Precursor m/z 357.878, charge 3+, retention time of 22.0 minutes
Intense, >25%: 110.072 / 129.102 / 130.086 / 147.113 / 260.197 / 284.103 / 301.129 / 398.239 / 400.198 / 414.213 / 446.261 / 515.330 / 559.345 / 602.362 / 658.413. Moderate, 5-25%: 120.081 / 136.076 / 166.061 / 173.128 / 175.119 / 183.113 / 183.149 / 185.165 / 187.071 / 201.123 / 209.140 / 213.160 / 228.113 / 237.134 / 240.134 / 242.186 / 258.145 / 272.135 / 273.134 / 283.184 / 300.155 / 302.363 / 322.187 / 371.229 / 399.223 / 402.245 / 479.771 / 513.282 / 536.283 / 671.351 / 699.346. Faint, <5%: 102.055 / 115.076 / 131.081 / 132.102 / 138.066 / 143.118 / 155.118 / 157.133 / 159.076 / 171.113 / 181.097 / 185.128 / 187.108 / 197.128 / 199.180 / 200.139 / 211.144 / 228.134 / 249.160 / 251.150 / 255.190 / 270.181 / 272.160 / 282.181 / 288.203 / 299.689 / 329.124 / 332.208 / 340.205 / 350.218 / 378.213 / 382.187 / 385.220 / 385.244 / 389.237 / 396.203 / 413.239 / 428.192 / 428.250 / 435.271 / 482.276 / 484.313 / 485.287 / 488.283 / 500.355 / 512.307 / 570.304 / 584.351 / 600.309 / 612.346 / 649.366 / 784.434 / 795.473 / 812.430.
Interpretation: IYHVLGEIK
How sure: 99%
PTMs: none
Formula: C51H82N12O13
Calculated mass: 1070.6124 Da
Share of listed intensity explained: 49%
Backbone bonds with an ion: 8 of 8
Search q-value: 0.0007
Specificity: one end was not made by the enzyme
Residues the ladder does not order: none
Labelled peaks:
102.055 → imm. E
110.072 → imm. H
129.102 → y1-H2O+
130.086 → y1-NH3+
136.076 → imm. Y
147.113 → y1+
242.186 → y2-H2O+
249.160 → a2+
260.197 → y2+
270.181 → VLG internal
300.155 → LGE internal
350.218 → HVL internal
371.229 → y3-H2O+
389.237 → y3+
396.203 → b3-H2O+
398.239 → y7++
399.223 → VLGE internal
400.198 → YHV internal
413.239 → LGEI internal
414.213 → b3+
428.250 → y4-H2O+
446.261 → y4+
479.771 → y8++
485.287 → a4+
513.282 → b4+
559.345 → y5+
658.413 → y6+
784.434 → a7+
795.473 → y7+
812.430 → b7+

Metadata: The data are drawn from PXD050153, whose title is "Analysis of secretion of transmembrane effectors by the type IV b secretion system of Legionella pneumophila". The material is from Legionella pneumophila. Proteins were cut into peptides with trypsin. Instrument: Q Exactive, HCD.